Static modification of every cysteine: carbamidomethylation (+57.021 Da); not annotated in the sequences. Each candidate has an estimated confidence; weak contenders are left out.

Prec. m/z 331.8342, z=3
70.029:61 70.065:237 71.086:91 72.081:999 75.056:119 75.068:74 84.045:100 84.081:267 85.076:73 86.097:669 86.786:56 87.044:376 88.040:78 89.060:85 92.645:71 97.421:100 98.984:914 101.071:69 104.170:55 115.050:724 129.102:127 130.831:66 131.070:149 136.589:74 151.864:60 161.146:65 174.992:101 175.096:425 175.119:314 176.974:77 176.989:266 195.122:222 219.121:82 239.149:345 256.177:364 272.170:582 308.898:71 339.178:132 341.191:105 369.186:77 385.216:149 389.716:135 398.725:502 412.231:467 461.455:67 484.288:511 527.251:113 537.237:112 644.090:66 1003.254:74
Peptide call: VRLDAS[Phospho]PR 99%
Mass error: +0.3 ppm; Matched intensity: 50%; Backbone bonds with an ion: 4 of 7; Precursor neutral mass: 992.481 Da; Order not fixed by the main ion series: V1-R2, L3-D4, A5-S6
Fragment ions: imm P = 70.065 | imm V = 72.081 | imm L/I = 86.097 | imm D = 88.040 | y2^2 = 136.589 | y1 = 175.119 | b2-NH3 = 239.149 | b2 = 256.177 | y2 = 272.170 | y3-H3PO4 = 341.191 | int. RLD = 385.216 | y7-H3PO4^2 = 398.725 | y4-H3PO4 = 412.231 | b4 = 484.288 | y5-H3PO4 = 527.251

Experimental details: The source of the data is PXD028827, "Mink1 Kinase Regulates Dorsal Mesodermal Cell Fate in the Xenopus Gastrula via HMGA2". Origin (species): Xenopus tropicalis. Mass spectrometer: LTQ Orbitrap Elite.